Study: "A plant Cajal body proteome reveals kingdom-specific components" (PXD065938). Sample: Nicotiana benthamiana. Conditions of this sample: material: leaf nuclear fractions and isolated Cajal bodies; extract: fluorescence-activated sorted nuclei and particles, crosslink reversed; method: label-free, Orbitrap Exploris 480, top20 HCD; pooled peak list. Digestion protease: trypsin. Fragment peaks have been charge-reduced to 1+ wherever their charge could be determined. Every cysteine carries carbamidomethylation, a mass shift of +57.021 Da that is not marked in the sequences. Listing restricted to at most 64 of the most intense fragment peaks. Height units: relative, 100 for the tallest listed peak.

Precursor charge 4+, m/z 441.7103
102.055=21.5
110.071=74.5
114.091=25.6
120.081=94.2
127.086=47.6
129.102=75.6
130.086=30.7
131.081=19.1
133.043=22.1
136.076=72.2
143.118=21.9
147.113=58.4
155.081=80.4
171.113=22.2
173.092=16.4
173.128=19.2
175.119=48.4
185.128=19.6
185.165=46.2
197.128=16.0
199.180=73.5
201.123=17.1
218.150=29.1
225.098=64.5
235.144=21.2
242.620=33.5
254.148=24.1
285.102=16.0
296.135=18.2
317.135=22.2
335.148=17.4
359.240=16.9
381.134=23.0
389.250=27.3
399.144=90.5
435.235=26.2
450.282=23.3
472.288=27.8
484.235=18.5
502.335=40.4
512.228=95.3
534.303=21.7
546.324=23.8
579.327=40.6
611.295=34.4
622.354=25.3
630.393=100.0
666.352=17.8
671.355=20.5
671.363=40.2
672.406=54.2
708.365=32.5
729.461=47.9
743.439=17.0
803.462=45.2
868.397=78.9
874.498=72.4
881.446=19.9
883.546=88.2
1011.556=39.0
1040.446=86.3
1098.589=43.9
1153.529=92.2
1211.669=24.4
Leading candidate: HM(+15.99)NLVLGDCEEFRK
Estimated confidence: 98%
Runners-up: none close
Modified residues: oxidation on M2
Chemical formula: C74H118N22O24S2
Precursor mass error: -0.6 ppm
Cleavages seen: 10 of 13
Interpreted peaks:
y1	147.11
y3	450.28
y4	579.33
y5	708.37
y6	868.40
y8	1040.45
y9	1153.53
b2	285.10
b3	399.14
b4	512.23
b5	611.30
y1-H2O	129.10
y1-NH3	130.09
b3-CH4SO	335.15
b3-H2O	381.13
a4	484.24
imm E	102.06
imm H	110.07
imm F	120.08
imm C(cam)	133.04